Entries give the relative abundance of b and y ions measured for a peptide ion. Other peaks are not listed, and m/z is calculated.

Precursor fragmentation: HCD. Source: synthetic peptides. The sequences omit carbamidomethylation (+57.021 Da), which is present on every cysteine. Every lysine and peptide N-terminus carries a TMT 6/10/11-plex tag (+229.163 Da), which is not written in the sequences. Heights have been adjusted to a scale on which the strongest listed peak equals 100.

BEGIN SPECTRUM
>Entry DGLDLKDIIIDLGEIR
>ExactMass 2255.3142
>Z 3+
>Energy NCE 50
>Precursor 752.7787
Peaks
(175.119, 88) (y1);
(288.203, 89) (y2);
(345.197, 41) (b1);
(402.219, 31) (b2);
(417.246, 3) (y3);
(474.267, 9) (y4);
(515.303, 20) (b3);
(550.839, 8) (b6^2);
(587.351, 95) (y5);
(608.353, 89) (b7^2);
(630.330, 100) (b4);
(664.895, 12) (b8^2);
(702.378, 9) (y6);
(721.437, 5) (b9^2);
(743.414, 16) (b5);
(815.462, 7) (y7);
(835.492, 5) (b11^2);
(871.517, 14) (y13^2);
(928.546, 7) (y8);
(1041.630, 18) (y9);
(1156.657, 5) (y10);
(1215.698, 2) (b7)
END SPECTRUM

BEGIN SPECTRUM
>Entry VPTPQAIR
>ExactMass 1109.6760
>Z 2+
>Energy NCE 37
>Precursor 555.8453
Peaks
(175.119, 21) (y1);
(288.203, 2) (y2);
(292.679, 2) (y5^2);
(329.239, 53) (b1);
(359.240, 2) (y3);
(527.339, 18) (b3);
(584.352, 9) (y5);
(685.399, 2) (y6);
(752.450, 6) (b5);
(782.452, 100) (y7);
(823.488, 11) (b6);
(936.572, 4) (b7)
END SPECTRUM

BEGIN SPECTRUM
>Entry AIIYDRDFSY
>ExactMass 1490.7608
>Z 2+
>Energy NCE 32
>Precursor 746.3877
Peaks
(182.081, 21) (y1);
(269.113, 24) (y2);
(301.207, 78) (b1);
(414.291, 70) (b2);
(481.287, 26) (b6^2);
(527.375, 74) (b3);
(538.801, 91) (b7^2);
(612.335, 15) (b8^2);
(655.851, 37) (b9^2);
(687.310, 96) (y5);
(690.439, 37) (b4);
(802.337, 9) (y6);
(805.466, 100) (b5);
(965.400, 40) (y7);
(1078.484, 63) (y8);
(1191.568, 61) (y9)
END SPECTRUM

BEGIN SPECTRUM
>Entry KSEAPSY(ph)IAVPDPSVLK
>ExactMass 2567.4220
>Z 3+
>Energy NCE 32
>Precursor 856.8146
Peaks
(376.276, 10) (y1);
(386.760, 19) (y5^2);
(402.255, 4) (b3^2);
(437.774, 7) (b4^2);
(444.274, 1) (y6^2);
(486.300, 1) (b5^2);
(489.360, 13) (y2);
(492.800, 10) (y7^2);
(529.816, 4) (b6^2);
(542.334, 3) (y8^2);
(587.428, 2) (b1);
(588.428, 5) (y3);
(651.331, 21) (b7^2);
(674.460, 1) (b2);
(675.460, 4) (y4);
(707.873, 34) (b8^2);
(743.391, 100) (b9^2);
(772.513, 43) (y5);
(792.926, 41) (b10^2);
(803.503, 4) (b3);
(874.540, 7) (b4);
(887.540, 4) (y6);
(898.965, 4) (b12^2);
(984.593, 47) (y7);
(1083.661, 3) (y8);
(1154.698, 2) (y9);
(1485.776, 3) (b9);
(1584.844, 6) (b10)
END SPECTRUM

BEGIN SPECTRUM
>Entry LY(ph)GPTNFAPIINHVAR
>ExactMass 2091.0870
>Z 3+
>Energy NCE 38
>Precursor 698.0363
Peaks
(175.119, 7) (y1);
(241.645, 2) (y4^2);
(246.156, 5) (y2);
(298.667, 2) (y5^2);
(343.254, 9) (b1);
(345.224, 6) (y3);
(355.209, 5) (y6^2);
(411.751, 4) (y7^2);
(460.277, 27) (y8^2);
(482.283, 10) (y4);
(495.796, 3) (y9^2);
(586.284, 14) (b2);
(596.326, 20) (y5);
(643.305, 56) (b3);
(709.410, 27) (y6);
(740.358, 2) (b4);
(822.494, 10) (y7);
(841.406, 9) (b5);
(919.547, 100) (y8);
(955.449, 41) (b6);
(990.584, 12) (y9);
(1102.517, 6) (b7);
(1137.653, 3) (y10);
(1173.554, 6) (b8);
(1251.696, 1) (y11)
END SPECTRUM

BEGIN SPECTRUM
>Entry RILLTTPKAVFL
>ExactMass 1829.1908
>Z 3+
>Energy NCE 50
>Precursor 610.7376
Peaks
(132.102, 24) (y1);
(193.639, 100) (b1^2);
(250.181, 36) (b2^2);
(279.170, 44) (y2);
(306.723, 72) (b3^2);
(363.265, 33) (b4^2);
(413.789, 33) (b5^2);
(464.313, 32) (b6^2);
(499.355, 37) (b2);
(512.839, 8) (b7^2);
(612.439, 45) (b3);
(691.468, 48) (b8^2);
(725.523, 25) (b4);
(726.987, 9) (b9^2);
(806.534, 7) (y5);
(826.571, 11) (b5);
(903.586, 7) (y6);
(927.619, 17) (b6);
(1024.672, 7) (b7)
END SPECTRUM

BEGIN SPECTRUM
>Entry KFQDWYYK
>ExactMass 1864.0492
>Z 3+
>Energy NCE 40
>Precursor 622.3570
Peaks
(294.218, 11) (b1^2);
(367.752, 8) (b2^2);
(376.276, 33) (y1);
(431.781, 12) (b3^2);
(489.295, 100) (b4^2);
(539.339, 28) (y2);
(582.334, 11) (b5^2);
(587.428, 6) (b1);
(663.866, 6) (b6^2);
(702.402, 14) (y3);
(734.497, 1) (b2);
(745.398, 1) (b7^2);
(862.555, 1) (b3);
(888.482, 11) (y4);
(977.582, 8) (b4);
(1003.509, 3) (y5);
(1131.567, 1) (y6);
(1163.661, 1) (b5);
(1278.636, 1) (y7)
END SPECTRUM